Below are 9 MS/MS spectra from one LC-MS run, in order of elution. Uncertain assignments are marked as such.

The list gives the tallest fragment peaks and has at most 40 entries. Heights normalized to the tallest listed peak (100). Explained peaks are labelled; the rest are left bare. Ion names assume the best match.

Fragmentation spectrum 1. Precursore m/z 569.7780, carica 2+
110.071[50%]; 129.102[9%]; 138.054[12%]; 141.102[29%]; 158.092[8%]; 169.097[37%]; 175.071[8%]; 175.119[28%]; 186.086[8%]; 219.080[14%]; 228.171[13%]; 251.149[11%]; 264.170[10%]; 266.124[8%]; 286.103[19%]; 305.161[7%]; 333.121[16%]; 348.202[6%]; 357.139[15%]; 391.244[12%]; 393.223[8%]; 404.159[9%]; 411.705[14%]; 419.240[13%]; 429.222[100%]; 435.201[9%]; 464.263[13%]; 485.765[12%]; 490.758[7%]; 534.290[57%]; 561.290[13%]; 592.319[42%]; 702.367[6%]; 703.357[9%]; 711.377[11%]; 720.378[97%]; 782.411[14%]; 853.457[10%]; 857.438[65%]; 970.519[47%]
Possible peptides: unknown
Neutral mass: 1137.541 Da

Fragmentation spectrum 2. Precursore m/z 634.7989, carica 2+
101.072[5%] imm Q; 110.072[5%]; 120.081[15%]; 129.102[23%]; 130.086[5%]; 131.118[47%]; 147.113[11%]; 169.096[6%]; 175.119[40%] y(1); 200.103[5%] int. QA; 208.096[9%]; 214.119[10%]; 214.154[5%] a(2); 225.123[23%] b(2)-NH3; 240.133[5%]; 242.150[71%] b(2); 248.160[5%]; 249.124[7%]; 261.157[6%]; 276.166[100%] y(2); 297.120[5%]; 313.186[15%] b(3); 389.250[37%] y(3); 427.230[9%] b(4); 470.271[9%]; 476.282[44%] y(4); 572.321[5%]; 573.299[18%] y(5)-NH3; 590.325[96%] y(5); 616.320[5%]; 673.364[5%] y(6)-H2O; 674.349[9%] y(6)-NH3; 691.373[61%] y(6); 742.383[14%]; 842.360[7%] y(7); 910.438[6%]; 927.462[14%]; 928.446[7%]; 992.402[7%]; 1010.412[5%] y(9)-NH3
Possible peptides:
1) LQANC(+47.98)TNSITR: 90%
Calculated mass: 1267.5827 Da
Mass error: +0.5 ppm
Matched intensity: 71%
Backbone bonds with an ion: 9 of 10
Neutral mass: 1267.583 Da
Stretches of unproven order: L1-Q2

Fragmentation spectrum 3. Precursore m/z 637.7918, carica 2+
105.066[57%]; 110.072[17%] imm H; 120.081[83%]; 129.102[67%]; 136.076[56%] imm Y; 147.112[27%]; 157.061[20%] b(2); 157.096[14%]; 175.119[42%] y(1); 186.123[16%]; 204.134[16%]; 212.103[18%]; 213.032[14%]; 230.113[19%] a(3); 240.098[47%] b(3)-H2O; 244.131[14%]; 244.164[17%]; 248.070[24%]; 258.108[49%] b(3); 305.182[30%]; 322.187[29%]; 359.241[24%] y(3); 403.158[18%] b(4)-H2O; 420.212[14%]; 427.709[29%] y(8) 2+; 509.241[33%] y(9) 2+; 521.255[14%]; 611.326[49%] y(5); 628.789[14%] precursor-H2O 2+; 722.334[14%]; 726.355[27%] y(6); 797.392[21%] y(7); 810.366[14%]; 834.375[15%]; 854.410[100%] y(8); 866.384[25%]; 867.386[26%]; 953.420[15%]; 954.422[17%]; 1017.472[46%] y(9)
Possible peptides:
1) (+27.99)-GATYGADHDLAR: 85%
2) another sequence or form: 15%
Calculated mass: 1273.5687 Da
Mass error: +0.2 ppm
Matched intensity: 51%
Backbone bonds with an ion: 8 of 11
Neutral mass: 1273.569 Da
Stretches of unproven order: G1-A2, H8-D9, L10-A11

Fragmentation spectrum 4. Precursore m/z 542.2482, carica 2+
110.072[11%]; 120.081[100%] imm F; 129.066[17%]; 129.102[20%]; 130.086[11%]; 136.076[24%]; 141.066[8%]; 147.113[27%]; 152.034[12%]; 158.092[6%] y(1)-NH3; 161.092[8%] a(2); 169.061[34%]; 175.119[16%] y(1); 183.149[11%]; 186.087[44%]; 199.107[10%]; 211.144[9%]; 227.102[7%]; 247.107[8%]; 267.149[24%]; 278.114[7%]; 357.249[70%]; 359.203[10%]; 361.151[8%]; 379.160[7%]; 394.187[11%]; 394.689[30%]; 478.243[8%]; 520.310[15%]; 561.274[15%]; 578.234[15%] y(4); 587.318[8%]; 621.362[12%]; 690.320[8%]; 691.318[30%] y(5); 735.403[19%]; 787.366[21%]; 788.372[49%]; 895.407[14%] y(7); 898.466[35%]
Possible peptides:
1) TSGFLC(+71.04)NDR: 70%
2) another sequence or form: 30%
Neutral mass: 1082.482 Da

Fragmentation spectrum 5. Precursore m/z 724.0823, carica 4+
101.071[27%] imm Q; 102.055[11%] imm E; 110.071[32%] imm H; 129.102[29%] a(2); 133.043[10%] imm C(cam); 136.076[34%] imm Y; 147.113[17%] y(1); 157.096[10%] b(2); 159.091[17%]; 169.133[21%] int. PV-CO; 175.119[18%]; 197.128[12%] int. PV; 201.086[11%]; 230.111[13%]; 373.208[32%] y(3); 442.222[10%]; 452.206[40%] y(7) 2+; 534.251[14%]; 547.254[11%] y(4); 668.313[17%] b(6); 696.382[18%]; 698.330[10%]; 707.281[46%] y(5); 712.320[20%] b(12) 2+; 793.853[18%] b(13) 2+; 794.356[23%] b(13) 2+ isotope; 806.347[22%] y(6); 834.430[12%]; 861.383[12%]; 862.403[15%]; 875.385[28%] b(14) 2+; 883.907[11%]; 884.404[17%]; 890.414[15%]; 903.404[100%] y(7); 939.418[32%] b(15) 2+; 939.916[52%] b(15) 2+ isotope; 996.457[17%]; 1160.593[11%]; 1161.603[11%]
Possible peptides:
1) VGPYHNPQETYHYYQLPVC(+57.02)C(+71.04)PEK: 90%
Calculated mass: 2892.3000 Da
Mass error: +0.0 ppm
Matched intensity: 74%
Backbone bonds with an ion: 12 of 22
Neutral mass: 2892.300 Da
Stretches of unproven order: V1-G2, P3-N6, P7-H12, P21-E22

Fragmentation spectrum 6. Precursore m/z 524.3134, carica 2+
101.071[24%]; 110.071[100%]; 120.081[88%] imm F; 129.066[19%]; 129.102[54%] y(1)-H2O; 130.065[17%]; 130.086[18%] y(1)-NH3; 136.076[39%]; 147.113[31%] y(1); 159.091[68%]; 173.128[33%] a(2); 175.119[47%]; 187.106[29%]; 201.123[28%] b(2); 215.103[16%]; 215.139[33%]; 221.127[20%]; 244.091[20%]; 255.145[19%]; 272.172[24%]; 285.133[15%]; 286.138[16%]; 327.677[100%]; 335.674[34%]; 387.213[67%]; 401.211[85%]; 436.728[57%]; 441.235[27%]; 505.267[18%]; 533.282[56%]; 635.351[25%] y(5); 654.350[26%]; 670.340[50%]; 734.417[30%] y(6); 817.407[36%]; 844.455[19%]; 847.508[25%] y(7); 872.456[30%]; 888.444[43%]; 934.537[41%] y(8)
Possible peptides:
1) ISLVNNFLK: 99%
Calculated mass: 1046.6124 Da
Mass error: -0.2 ppm
Matched intensity: 24%
Backbone bonds with an ion: 5 of 8
Neutral mass: 1046.612 Da
Stretches of unproven order: N5-L8

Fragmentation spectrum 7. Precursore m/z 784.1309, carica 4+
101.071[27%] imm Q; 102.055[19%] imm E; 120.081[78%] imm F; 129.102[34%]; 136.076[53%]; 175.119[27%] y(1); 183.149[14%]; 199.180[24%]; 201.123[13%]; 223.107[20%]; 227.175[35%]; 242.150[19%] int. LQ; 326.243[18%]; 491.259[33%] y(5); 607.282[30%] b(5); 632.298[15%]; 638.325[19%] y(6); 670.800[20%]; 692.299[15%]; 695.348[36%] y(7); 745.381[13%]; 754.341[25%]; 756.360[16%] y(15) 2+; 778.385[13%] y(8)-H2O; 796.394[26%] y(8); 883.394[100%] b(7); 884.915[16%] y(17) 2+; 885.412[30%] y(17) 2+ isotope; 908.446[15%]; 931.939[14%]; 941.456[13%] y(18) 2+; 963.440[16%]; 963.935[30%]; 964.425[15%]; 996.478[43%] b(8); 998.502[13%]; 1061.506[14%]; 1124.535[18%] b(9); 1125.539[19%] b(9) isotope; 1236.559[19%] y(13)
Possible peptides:
1) RFSSEFELQQLEQFKAD(-18.01)NSATGFGTGTR: 50%
2) RFSSEFELQQLEQFKADNS(-18.01)ATGFGTGTR: 20%
3) RFSSEFELQQLEQFKADNSAT(-18.01)GFGTGTR: 15%
Localization is not certain.
Neutral mass: 3132.494 Da

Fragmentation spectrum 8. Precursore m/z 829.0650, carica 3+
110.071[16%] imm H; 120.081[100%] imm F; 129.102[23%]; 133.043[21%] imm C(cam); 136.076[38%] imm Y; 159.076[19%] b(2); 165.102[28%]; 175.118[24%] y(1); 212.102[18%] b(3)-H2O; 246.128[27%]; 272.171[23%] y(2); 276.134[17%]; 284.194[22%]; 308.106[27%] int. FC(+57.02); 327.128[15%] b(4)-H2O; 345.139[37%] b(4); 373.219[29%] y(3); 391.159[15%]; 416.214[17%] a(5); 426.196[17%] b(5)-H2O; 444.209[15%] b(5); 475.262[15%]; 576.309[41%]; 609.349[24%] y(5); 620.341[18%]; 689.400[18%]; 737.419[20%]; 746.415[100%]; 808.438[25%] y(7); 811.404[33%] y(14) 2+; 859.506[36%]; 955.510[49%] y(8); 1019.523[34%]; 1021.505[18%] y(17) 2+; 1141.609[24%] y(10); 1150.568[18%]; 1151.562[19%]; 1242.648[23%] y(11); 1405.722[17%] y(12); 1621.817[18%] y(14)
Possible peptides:
1) GTADVFC(+57.02)IN(+0.98)TYTSVFAQHVTPR: 95%
Calculated mass: 2484.1744 Da
Mass error: -0.5 ppm
Matched intensity: 59%
Backbone bonds with an ion: 13 of 21
Neutral mass: 2484.173 Da
Stretches of unproven order: G1-T2, A3-D4, F6-I8, N9-T10, S13-V14, A16-Q17, H18-V19

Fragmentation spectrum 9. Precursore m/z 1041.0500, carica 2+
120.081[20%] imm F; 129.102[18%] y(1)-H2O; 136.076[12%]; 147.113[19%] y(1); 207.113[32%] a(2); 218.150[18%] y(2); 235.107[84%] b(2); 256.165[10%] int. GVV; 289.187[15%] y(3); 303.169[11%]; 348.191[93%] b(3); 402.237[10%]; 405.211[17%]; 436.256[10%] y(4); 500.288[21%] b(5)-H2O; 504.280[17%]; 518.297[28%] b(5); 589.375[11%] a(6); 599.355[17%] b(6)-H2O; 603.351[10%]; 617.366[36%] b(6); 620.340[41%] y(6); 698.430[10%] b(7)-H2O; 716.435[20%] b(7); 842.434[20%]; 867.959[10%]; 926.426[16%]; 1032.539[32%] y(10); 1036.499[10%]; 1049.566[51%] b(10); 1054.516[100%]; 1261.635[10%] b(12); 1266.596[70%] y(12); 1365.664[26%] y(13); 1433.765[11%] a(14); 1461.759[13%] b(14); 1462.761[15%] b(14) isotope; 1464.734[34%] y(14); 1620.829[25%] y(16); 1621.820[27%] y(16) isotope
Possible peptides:
1) SFLIGVVVPDPDSLPSFAAK + a sodium ion in place of a proton (+21.982 Da) (site open): 90%
Neutral mass: 2080.085 Da

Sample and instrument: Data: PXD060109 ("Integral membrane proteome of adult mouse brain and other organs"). Sample: Mus musculus. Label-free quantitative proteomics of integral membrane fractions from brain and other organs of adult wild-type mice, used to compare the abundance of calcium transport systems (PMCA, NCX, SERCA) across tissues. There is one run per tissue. The sample: genotype: wild type; material: intestine; extract: integral membrane fraction (carbonate-extracted); time: adult. Enzyme: trypsin.